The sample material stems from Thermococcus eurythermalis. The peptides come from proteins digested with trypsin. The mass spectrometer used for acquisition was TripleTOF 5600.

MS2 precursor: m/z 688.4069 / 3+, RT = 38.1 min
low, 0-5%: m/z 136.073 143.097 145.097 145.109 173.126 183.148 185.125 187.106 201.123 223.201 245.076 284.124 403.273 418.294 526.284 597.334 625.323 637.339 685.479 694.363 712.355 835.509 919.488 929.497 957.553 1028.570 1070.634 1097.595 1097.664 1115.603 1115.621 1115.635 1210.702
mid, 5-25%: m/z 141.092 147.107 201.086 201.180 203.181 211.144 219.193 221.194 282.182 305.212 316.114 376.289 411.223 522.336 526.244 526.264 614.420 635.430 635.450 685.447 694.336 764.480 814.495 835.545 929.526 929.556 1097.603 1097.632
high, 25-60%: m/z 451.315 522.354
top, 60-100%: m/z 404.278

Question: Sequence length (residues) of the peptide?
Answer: Number of residues: 14.

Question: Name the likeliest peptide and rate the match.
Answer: [iTRAQ8plex]-VPLAEDVSLAELAK[iTRAQ8plex], near certain, 99%

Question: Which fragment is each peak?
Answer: y1 451.315, y2 522.354, y3 635.430, y4 764.480, y5 835.509, b1 404.278, b3 614.420, b4 685.447, b5 814.495, b6 929.526, b8 1115.621, b8-H2O 1097.603, b9-H2O 1210.702, a1 376.289, SL-CO internal 173.126, PL-CO internal 183.148, VS internal 187.106, AE internal 201.086, SL internal 201.123, PL internal 211.144, ED internal 245.076, PLA internal 282.182, AED internal 316.114, PLAE internal 411.223, whole tag 305.212